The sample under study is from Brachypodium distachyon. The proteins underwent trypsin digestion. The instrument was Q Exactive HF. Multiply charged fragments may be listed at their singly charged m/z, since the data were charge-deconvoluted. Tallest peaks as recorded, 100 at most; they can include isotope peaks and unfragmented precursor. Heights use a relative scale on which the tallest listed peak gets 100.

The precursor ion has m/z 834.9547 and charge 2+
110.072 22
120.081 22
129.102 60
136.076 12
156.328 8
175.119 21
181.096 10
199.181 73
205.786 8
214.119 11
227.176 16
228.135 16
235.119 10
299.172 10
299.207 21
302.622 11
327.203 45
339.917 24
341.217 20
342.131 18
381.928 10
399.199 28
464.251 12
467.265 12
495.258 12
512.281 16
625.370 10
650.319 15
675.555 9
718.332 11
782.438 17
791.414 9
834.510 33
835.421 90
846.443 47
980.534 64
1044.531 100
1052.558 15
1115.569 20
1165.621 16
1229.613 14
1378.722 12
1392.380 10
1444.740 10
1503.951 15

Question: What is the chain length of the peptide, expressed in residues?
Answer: Number of residues: 17.

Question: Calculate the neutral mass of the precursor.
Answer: 1667.895 Da; that is (m/z − 1.00728) times 2.

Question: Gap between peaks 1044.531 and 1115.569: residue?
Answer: A gap of 71.038 fits alanine (A), residue mass 71.037.

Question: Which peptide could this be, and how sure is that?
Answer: IIGGVNAPTPVGELGM(ox)K
Est. probability: 99%
Alternatives: none in contention

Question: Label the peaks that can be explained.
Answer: 129.102 y1-H2O, 199.181 a2, 214.119 GGV internal, 227.176 b2, 228.135 IGG internal, 327.203 IGGV internal, 341.217 b4, 464.251 y4, 625.370 b7, 650.319 y6, 782.438 y8-CH4SO, 846.443 y8, 980.534 y10-CH4SO, 1044.531 y10, 1115.569 y11, 1165.621 y12-CH4SO, 1229.613 y12, 1378.722 y15-CH4SO